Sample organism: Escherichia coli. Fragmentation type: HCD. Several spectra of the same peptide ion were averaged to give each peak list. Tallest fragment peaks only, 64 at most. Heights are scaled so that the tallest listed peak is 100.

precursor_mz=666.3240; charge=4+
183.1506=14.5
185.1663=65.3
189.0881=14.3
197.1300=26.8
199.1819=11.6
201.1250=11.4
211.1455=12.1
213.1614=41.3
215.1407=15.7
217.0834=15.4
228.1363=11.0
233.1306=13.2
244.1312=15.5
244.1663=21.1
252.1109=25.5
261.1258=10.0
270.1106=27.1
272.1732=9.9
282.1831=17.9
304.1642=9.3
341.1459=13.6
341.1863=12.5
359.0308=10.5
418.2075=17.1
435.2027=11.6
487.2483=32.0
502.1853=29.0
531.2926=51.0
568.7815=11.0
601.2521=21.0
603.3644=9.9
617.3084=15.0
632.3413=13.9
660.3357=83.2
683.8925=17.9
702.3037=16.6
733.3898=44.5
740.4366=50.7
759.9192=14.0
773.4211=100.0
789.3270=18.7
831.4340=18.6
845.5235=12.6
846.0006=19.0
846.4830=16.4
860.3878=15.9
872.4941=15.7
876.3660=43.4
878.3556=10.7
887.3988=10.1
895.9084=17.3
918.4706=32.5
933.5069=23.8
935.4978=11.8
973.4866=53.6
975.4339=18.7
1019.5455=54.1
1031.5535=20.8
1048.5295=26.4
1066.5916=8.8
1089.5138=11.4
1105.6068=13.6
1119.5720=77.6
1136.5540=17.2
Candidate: NHYEFKDITSQSPGDAVIELNER [90%]
Elemental formula: C115H176N32O41; Calculated mass: 2661.2671 Da; Backbone bonds with an ion: 8 of 22
Peak assignments:
183.1506=14.5 (unknown)
185.1663=65.3 (unknown)
189.0881=14.3 (unknown)
197.1300=26.8 (unknown)
199.1819=11.6 (unknown)
201.1250=11.4 (unknown)
211.1455=12.1 (unknown)
213.1614=41.3 (unknown)
215.1407=15.7 (unknown)
217.0834=15.4 (unknown)
228.1363=11.0 (unknown)
233.1306=13.2 (unknown)
244.1312=15.5 (unknown)
244.1663=21.1 (unknown)
252.1109=25.5 (b2)
261.1258=10.0 (unknown)
270.1106=27.1 (int. PGD)
272.1732=9.9 (unknown)
282.1831=17.9 (unknown)
304.1642=9.3 (y2)
341.1459=13.6 (int. PGDA)
341.1863=12.5 (unknown)
359.0308=10.5 (unknown)
418.2075=17.1 (y3)
435.2027=11.6 (unknown)
487.2483=32.0 (unknown)
502.1853=29.0 (unknown)
531.2926=51.0 (y4)
568.7815=11.0 (unknown)
601.2521=21.0 (unknown)
603.3644=9.9 (unknown)
617.3084=15.0 (unknown)
632.3413=13.9 (unknown)
660.3357=83.2 (y5)
683.8925=17.9 (unknown)
702.3037=16.6 (unknown)
733.3898=44.5 (unknown)
740.4366=50.7 (unknown)
759.9192=14.0 (unknown)
773.4211=100.0 (y6)
789.3270=18.7 (unknown)
831.4340=18.6 (unknown)
845.5235=12.6 (unknown)
846.0006=19.0 (unknown)
846.4830=16.4 (unknown)
860.3878=15.9 (b15^2)
872.4941=15.7 (y7)
876.3660=43.4 (unknown)
878.3556=10.7 (unknown)
887.3988=10.1 (b16-17^2)
895.9084=17.3 (b16^2)
918.4706=32.5 (unknown)
933.5069=23.8 (unknown)
935.4978=11.8 (unknown)
973.4866=53.6 (unknown)
975.4339=18.7 (unknown)
1019.5455=54.1 (unknown)
1031.5535=20.8 (unknown)
1048.5295=26.4 (unknown)
1066.5916=8.8 (unknown)
1089.5138=11.4 (unknown)
1105.6068=13.6 (unknown)
1119.5720=77.6 (unknown)
1136.5540=17.2 (unknown)